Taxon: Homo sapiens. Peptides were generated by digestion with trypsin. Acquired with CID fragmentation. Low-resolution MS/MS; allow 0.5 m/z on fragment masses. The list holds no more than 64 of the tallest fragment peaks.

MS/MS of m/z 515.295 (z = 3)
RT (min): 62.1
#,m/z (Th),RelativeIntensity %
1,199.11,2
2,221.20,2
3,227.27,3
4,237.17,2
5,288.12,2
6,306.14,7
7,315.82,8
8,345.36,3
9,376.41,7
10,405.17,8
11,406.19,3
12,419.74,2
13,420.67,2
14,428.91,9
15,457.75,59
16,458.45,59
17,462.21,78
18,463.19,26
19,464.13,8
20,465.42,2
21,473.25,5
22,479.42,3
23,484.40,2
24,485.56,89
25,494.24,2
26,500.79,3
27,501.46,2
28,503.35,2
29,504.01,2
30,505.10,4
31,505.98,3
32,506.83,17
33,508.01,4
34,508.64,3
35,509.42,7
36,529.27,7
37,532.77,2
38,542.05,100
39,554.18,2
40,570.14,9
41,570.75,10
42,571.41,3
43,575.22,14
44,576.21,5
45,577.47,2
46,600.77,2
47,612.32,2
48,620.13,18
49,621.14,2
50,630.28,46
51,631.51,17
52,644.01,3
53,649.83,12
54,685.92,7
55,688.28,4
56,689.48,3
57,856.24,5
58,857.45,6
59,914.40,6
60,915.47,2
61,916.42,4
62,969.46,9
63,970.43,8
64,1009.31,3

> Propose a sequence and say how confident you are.
1) [TMT6plex]-GEITPELLGVMR (99%)

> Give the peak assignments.
* 306.14 = y2
* 405.17 = y3
* 406.19 = y3 M+1
* 428.91 = b6 2+
* 457.75 = y8 2+
* 462.21 = y4
* 463.19 = y4 M+1
* 485.56 = b7 2+
* 529.27 = b3
* 542.05 = b8 2+
* 570.75 = b9 2+
* 575.22 = y5
* 576.21 = y5 M+1
* 612.32 = b4-H2O
* 620.13 = b10 2+
* 630.28 = b4
* 688.28 = y6
* 914.40 = y8
* 915.47 = y8 M+1
* 969.46 = b7